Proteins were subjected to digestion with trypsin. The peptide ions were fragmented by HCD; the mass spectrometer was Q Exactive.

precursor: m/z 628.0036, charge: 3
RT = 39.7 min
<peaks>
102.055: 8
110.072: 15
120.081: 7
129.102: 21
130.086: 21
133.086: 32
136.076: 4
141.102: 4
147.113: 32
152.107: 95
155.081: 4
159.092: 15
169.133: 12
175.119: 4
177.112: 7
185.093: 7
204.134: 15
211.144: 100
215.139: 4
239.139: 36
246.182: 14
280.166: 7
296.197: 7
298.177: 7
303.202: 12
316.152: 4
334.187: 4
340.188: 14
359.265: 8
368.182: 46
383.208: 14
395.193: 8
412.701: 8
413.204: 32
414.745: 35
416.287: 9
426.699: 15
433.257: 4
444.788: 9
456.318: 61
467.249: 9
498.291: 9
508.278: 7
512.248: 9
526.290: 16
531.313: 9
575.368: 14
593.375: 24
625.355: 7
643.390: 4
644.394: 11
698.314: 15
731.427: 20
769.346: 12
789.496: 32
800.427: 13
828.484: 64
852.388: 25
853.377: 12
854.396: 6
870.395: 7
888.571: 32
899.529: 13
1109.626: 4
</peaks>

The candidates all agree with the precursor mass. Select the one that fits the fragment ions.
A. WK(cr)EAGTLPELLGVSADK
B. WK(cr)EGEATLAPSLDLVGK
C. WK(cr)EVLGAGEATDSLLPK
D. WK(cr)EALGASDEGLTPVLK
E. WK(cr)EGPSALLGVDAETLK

Which one? B, WK(cr)EGEATLAPSLDLVGK.

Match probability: 99%
Ions assigned: 102.055 -> imm E, 129.102 -> y1-H2O, 130.086 -> y1-NH3, 147.113 -> y1, 152.107 -> y3^2, 159.092 -> imm W, 185.093 -> internal PS, 204.134 -> y2, 215.139 -> internal TL, 280.166 -> internal PSL-H2O, 298.177 -> internal PSL, 303.202 -> y3, 316.152 -> internal SLD, 383.208 -> b2, 413.204 -> internal PSLD, 414.745 -> y8^2, 416.287 -> y4, 426.699 -> b7-H2O^2, 498.291 -> y10-NH3^2, 512.248 -> b3, 526.290 -> internal PSLDL, 531.313 -> y5, 625.355 -> internal PSLDLV, 644.394 -> y6, 698.314 -> b5, 731.427 -> y7, 769.346 -> b6, 828.484 -> y8, 852.388 -> b7-H2O, 853.377 -> b7-NH3, 870.395 -> b7, 899.529 -> y9